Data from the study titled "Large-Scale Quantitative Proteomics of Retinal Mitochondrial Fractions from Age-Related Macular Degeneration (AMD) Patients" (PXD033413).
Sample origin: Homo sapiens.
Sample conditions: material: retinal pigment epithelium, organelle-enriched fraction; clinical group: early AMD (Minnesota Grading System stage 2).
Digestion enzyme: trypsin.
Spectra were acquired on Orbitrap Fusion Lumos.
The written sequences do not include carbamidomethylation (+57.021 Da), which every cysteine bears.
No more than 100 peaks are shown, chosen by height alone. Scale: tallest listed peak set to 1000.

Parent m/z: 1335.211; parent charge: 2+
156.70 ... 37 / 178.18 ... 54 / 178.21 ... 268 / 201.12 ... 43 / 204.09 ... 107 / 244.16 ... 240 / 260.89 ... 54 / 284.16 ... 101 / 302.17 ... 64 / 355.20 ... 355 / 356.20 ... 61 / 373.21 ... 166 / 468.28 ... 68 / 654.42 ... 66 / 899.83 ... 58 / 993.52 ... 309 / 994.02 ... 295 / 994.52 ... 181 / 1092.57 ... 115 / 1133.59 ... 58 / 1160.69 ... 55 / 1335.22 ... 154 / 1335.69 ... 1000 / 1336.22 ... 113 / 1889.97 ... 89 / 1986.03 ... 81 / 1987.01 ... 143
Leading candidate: SLTALPTPPPPVHLDYNSDSPLLPK (prob. 90%)
PTMs: none
Molecular formula: C123H193N29O37
Monoisotopic mass: 2668.4112 Da
Matched intensity: 54%
Backbone bonds with an ion: 8 of 24
Order not shown by the fragments: S1-L2, P6-T7, P8-D15, Y16-D19, S20-L23, P24-K25
Assigned peaks: b(2) at 201.12 | y(2) at 244.16 | b(3)-H2O at 284.16 | b(3) at 302.17 | b(4)-H2O at 355.20 | b(4)-H2O iso1 at 356.20 | b(4) at 373.21 | b(5)-H2O at 468.28 | y(6) at 654.42 | y(18)++ at 993.52 | y(18)++ iso1 at 994.02 | y(18)++ iso2 at 994.52 | y(20)++ at 1092.57 | y(10) at 1133.59 | p++ at 1335.22 | y(18) at 1986.03